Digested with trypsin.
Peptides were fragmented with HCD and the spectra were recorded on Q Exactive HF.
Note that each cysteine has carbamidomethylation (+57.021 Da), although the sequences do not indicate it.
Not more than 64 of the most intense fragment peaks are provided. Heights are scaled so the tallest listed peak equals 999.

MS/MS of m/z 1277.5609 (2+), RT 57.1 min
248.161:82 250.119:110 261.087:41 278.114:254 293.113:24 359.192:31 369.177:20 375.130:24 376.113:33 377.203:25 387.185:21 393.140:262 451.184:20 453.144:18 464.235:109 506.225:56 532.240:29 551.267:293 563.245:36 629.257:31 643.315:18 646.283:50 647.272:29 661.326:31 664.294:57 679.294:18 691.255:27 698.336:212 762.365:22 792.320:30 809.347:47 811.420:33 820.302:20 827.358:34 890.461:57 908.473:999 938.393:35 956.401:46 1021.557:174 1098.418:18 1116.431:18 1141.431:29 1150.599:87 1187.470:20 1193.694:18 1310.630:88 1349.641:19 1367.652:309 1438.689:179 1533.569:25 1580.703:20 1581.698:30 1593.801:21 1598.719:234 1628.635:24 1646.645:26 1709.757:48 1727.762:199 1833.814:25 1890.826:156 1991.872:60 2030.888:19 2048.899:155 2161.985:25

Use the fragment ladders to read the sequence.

The precursor at m/z 1277.5609, charge 2+, has a neutral mass of 2553.107 Da.

The y ladder begins at 19.018 (water plus a proton) and is read from the C-terminus:
y2 248.161: +229.143 = a mass that would fit K + T
y3 377.203: +129.042 = E
y4 464.235: +87.032 = S
y5 551.267: +87.032 = S
y6 698.336: +147.069 = F
y7 811.420: +113.084 = L/I
y8 908.473: +97.053 = P
y9 1021.557: +113.084 = L/I
y10 1150.599: +129.042 = E
y11 1310.630: +160.031 = C(+57.02)
y12 1367.652: +57.022 = G
y13 1438.689: +71.037 = A
y14 1598.719: +160.030 = C(+57.02)
y15 1727.762: +129.043 = E
y16 1890.826: +163.064 = Y
y17 1991.872: +101.046 = T
y18 2048.899: +57.027 = G
y19 2161.985: +113.086 = L/I
Interval from the last y ion to the full peptide (MH+): 392.13 = an unresolved gap

Reading from the N-terminal end, the b series starts at a proton (1.007):
b2 278.114: +277.107 = a mass that would fit N + Y
b3 393.140: +115.026 = D
b4 506.225: +113.085 = L/I
b5 563.245: +57.020 = G
b6 664.294: +101.049 = T
b7 827.358: +163.064 = Y
b8 956.401: +129.043 = E
b9 1116.431: +160.030 = C(+57.02)
b10 1187.470: +71.039 = A
b(n) 1533.569: +346.099 = a mass that would fit C(+57.02) + W
b(n) 1646.645: +113.076 = L/I

The steps fix <gap 277.107>DLGTYECAGCELPLFSSE<gap 229.143>, where a mass stands for residues that they leave open. L = Leu or Ile.

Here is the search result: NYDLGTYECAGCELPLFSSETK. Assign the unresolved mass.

NY weighs 277.106, for the gap of 277.107.
TK weighs 229.143, for the gap of 229.143.
The peptide's calculated mass is 2553.104 Da.

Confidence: very strong
Assigned peaks:
248.161 → y2
377.203 → y3
464.235 → y4
551.267 → y5
698.336 → y6
811.420 → y7
908.473 → y8
1021.557 → y9
1150.599 → y10
1310.630 → y11
1367.652 → y12
1438.689 → y13
1598.719 → y14
1727.762 → y15
1890.826 → y16
1991.872 → y17
2048.899 → y18
2161.985 → y19
278.114 → b2
393.140 → b3
506.225 → b4
563.245 → b5
664.294 → b6
827.358 → b7
956.401 → b8
1116.431 → b9
1187.470 → b10
1533.569 → b13
1646.645 → b14
359.192 → y3-H2O
890.461 → y8-H2O
1349.641 → y12-H2O
1580.703 → y14-H2O
1581.698 → y14-NH3
1709.757 → y15-H2O
2030.888 → y18-H2O
261.087 → b2-NH3
375.130 → b3-H2O
376.113 → b3-NH3
646.283 → b6-H2O
647.272 → b6-NH3
809.347 → b7-H2O
938.393 → b8-H2O
1098.418 → b9-H2O
1628.635 → b14-H2O
250.119 → a2
293.113 → internal-YE
387.185 → internal-DLGT
451.184 → internal-GTYE
453.144 → internal-YEC